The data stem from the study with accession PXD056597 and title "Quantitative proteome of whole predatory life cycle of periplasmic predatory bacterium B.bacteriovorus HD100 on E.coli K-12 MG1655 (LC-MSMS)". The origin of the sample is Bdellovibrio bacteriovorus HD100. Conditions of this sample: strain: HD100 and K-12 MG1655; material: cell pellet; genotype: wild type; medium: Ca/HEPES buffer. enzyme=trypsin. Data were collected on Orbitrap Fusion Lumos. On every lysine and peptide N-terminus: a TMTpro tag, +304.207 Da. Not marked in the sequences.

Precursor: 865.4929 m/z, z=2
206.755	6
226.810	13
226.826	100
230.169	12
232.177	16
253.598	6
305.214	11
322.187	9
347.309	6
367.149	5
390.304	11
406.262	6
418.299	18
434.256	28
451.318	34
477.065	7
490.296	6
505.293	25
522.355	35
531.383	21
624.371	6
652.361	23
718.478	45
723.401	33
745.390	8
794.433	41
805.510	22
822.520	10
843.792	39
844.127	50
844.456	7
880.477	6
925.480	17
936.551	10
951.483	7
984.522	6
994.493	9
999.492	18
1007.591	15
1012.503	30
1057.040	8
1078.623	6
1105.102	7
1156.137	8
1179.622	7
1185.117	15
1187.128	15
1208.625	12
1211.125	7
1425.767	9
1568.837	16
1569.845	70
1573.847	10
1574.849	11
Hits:
- EAFAAMSPVAK, probability 99%
Mods: only the fixed ones
Chemical formula: C66[13C]14H130N14[15N]4O21S
Calculated monoisotopic mass: 1728.9730 Da
Error: -1.0 ppm
Cleavages seen: 9 of 10
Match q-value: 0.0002
Ion assignments: 451.318 [y1]; 522.355 [y2]; 718.478 [y4]; 805.510 [y5]; 936.551 [y6]; 1007.591 [y7]; 1078.623 [y8]; 434.256 [b1]; 505.293 [b2]; 652.361 [b3]; 723.401 [b4]; 794.433 [b5]; 925.480 [b6]; 1012.503 [b7]; 1208.625 [b9]; 994.493 [b7-H2O]; 406.262 [a1]; 624.371 [a3]; 305.214 [cleaved tag]